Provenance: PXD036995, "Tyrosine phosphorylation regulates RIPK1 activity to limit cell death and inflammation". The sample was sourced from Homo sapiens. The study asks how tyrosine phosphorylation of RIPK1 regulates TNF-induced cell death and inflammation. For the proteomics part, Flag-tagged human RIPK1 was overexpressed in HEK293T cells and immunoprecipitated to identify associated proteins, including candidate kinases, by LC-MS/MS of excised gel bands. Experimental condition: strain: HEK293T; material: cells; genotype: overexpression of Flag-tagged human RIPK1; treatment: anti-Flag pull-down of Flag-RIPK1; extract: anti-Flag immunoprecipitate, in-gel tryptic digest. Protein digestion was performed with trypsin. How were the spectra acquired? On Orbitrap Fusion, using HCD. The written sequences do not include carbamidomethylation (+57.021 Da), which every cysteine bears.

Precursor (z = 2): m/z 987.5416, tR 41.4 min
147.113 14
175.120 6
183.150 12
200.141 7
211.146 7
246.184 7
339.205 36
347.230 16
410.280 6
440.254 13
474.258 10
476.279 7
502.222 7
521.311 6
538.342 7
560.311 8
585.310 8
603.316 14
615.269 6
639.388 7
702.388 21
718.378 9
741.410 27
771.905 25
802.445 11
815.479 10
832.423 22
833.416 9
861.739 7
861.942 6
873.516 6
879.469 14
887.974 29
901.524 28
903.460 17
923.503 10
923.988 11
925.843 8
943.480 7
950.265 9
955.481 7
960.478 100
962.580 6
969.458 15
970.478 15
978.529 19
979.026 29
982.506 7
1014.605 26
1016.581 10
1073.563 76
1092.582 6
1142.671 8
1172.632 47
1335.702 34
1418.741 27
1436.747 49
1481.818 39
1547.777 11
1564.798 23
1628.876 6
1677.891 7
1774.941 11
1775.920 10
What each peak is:
147.113 y1
246.184 y2
347.230 y3
476.279 y4
718.378 y6
832.423 y7
903.460 y8
960.478 y9
1073.563 y10
1172.632 y11
1335.702 y12
1436.747 y13
1564.798 y14
1677.891 y15
1774.941 y16
887.974 y16 2+
923.503 y17 2+
200.141 b2
410.280 b4
538.342 b5
639.388 b6
802.445 b7
901.524 b8
1014.605 b9
1142.671 b11
1418.741 y13-H2O
1547.777 y14-NH3
879.469 y16-NH3 2+
521.311 b5-NH3
978.529 prec-H2O 2+
979.026 prec-NH3 2+
183.150 int. PI-CO
211.146 int. PI
339.205 int. PIQ
440.254 int. PIQT
603.316 int. PIQTY
702.388 int. PIQTYV
Matches:
#1 KAPIQTYVLGANNQETVK, probability 99%
Calculated mass: 1973.0582 Da | Error: +5.3 ppm | Intensity explained: 73% | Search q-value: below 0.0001 | Source protein: CWF19-like protein 1 (CWF19L1, Q69YN2) | Protein's organism: Homo sapiens | Residues the ladder does not order: N13-Q14